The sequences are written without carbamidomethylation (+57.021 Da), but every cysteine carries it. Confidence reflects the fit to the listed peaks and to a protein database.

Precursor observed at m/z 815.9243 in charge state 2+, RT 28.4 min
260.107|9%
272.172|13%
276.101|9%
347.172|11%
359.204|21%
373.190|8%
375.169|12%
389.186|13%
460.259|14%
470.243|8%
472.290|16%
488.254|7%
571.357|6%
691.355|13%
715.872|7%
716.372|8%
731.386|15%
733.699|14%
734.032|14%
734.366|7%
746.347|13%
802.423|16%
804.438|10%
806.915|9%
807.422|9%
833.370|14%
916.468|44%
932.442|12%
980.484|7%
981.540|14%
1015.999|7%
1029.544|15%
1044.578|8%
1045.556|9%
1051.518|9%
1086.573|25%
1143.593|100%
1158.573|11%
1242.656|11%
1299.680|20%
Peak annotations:
  272.172 y2
  359.204 y3
  472.290 y4
  571.357 y5
  731.386 y6
  802.423 y7
  916.468 y8
  1029.544 y9
  1086.573 y10
  1143.593 y11
  1242.656 y12
  1299.680 y13
  715.872 y14++
  389.186 b4
  488.254 b5
  470.243 b5-H2O
  460.259 a5
  806.915 parent-H2O++
  260.107 CV internal
  276.101 SMG internal
  373.190 CVI internal
  375.169 SMGV internal
  716.372 y14++ iso1
  807.422 parent-H2O++ iso1
Possible peptides:
1) LSMGVGGINACVISRP, 0.99
Modified residues: only the fixed ones
Molecular formula: C68H119N21O21S2
Calculated monoisotopic mass: 1629.8331 Da
Precursor mass error: +0.6 ppm
Intensity explained: 71%
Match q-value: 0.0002
Observed mass: 1629.834 Da

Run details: The sample under study is from Myxococcus xanthus DK 1622. Proteins were proteolysed with trypsin. The measurements used Orbitrap Exploris 480 as the mass spectrometer and HCD for fragmentation.